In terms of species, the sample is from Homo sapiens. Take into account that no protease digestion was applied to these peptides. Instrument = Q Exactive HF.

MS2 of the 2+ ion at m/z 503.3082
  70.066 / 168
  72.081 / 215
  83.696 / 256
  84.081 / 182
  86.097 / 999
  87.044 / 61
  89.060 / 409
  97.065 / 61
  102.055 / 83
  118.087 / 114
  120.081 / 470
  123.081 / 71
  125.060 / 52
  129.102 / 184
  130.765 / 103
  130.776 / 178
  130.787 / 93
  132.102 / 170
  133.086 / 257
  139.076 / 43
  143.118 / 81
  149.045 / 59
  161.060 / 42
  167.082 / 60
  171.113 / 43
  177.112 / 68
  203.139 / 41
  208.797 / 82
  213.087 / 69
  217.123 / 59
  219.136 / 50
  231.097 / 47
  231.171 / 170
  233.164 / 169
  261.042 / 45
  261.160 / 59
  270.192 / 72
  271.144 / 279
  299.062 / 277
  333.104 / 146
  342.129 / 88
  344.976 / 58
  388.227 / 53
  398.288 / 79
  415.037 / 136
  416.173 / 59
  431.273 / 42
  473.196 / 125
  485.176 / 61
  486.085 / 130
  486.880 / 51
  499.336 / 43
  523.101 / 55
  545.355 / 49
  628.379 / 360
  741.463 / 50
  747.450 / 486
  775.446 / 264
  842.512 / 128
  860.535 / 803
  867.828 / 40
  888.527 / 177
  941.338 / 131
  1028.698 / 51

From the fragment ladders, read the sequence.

At charge 2+, a precursor m/z of 503.3082 gives a neutral mass of 1004.602 Da.

The b-ion series, read from the N-terminus, with a start of 1.007 (one proton):
b2 270.192: +269.185 = a mass that would fit L/I + R
b3 398.288: +128.096 = K
b4 499.336: +101.048 = T
b5 628.379: +129.043 = E
b6 775.446: +147.067 = F
b7 888.527: +113.081 = L/I
Step from the final b ion to the whole peptide (MH+ - H2O): 99.07 = V

What the steps support is [gap 269.185]KTEFLV; they leave the rest open. L = Leu or Ile.

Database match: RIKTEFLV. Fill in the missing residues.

269.185 = RI (calculated 269.185)
Total: 1004.602 Da calculated, 1004.602 Da from the precursor.

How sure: high, 99%
Ions assigned: 86.097 = imm L/I, 860.535 = a7, 747.450 = a6, 120.081 = imm F, 628.379 = b5, 775.446 = b6, 72.081 = imm V, 84.081 = imm K-NH3, 888.527 = b7, 231.171 = y2, 118.087 = y1, 102.055 = imm E, 398.288 = b3, 270.192 = b2, 388.227 = b6^2+, 499.336 = b4